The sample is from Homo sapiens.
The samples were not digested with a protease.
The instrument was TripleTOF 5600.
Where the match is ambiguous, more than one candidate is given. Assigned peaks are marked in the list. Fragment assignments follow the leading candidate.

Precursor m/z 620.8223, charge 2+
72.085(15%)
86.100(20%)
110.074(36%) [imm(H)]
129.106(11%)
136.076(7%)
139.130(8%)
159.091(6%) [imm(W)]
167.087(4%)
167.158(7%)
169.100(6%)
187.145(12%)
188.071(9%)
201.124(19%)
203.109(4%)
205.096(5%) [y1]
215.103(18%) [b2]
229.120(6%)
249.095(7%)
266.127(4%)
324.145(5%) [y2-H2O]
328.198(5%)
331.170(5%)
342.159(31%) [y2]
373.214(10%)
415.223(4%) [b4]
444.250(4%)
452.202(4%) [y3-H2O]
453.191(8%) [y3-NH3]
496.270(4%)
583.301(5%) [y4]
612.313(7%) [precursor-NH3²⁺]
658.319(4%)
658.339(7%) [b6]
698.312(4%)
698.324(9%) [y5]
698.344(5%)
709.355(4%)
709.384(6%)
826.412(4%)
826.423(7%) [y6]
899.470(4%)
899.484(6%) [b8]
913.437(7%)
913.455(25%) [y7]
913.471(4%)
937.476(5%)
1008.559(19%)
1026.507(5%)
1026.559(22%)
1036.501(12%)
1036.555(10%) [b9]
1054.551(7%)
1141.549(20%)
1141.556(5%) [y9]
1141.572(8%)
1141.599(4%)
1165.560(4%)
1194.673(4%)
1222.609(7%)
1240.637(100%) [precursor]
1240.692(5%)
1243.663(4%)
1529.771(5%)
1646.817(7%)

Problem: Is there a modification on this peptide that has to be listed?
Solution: The answer is no.

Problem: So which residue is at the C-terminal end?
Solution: Tryptophan, symbol W.

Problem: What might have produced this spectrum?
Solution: VDLSKDIQHW - 99%

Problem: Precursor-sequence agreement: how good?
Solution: Since the calculated m/z is 620.8197, the error works out to +4.2 ppm.

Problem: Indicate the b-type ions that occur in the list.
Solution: b2, b4, b6, b8 and b9.